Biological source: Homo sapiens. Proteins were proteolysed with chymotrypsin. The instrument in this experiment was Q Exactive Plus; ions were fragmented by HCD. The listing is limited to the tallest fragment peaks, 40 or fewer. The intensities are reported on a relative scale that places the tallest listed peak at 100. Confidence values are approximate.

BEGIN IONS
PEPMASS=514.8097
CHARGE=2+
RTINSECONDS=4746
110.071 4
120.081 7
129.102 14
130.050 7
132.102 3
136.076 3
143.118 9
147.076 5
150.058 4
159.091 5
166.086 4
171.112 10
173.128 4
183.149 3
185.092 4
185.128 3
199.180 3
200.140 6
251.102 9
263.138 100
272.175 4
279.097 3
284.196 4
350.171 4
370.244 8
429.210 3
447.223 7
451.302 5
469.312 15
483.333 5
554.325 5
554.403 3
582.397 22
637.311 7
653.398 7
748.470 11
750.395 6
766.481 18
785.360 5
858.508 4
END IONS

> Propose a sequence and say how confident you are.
{"VAAKVIPSPF": "near certain, 99%"}

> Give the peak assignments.
120.081 imm F, 143.118 a2, 166.086 y1, 171.112 b2, 185.092 int. PS, 200.140 int. AK, 263.138 y2, 350.171 y3, 370.244 b4, 429.210 y4-H2O, 447.223 y4, 451.302 b5-H2O, 469.312 b5, 554.403 a6, 582.397 b6, 748.470 b8-H2O, 766.481 b8, 858.508 y8

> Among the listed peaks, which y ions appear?
y1, y2, y3, y4 and y8.